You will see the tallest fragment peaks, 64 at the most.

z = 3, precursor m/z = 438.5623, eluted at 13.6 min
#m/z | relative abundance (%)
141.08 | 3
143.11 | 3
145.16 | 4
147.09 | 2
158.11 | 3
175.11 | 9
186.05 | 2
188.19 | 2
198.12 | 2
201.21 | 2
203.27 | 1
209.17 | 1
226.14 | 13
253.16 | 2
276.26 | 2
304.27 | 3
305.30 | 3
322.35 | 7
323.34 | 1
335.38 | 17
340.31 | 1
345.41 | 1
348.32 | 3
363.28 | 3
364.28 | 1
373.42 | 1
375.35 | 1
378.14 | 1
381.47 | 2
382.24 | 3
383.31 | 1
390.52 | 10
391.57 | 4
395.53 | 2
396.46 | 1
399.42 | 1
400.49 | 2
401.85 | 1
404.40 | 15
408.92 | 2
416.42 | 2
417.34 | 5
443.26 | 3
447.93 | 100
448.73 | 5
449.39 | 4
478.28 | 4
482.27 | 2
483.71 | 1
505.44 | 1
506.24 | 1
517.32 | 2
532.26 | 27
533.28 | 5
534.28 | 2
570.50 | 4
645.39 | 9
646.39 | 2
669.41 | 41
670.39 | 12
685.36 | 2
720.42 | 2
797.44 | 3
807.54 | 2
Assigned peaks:
175.11: y1
304.27: y2
417.34: y3
532.26: y4
669.41: y5
335.38: y5^2
797.44: y6
447.93: y7^2
645.39: b3
449.39: b5^2
570.50: b7^2
158.11: y1-NH3
390.52: y6-H2O^2
533.28: y4 13C
646.39: b3 13C
670.39: y5 13C
Best hit: (itraq8)-DPQHDLER (almost certain)
Modifications: an iTRAQ 8-plex tag on the N-terminus | Formula: C48[13C]7H88N17[15N]O19 | Theoretical neutral mass: 1312.6678 Da | Error: -2.1 ppm | Matched intensity: 67% | Bond coverage: 7 of 7 | Protein: Cytochrome b-c1 complex subunit Rieske, mitochondrial (Uqcrfs1, P20788) | Residues: 197-204 | Neutral mass: 1312.665 Da

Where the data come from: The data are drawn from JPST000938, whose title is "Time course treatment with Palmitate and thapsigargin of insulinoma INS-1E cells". Origin (species): Rattus rattus. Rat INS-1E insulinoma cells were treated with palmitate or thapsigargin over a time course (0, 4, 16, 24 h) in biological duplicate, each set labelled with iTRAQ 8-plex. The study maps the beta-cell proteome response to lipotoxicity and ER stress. Sample details: material: INS-1E insulinoma cells; strain: INS-1E. Protease used: trypsin. Instrument: LTQ Orbitrap Velos; fragmentation: CID. Expect fragment mass errors of up to 0.5 m/z.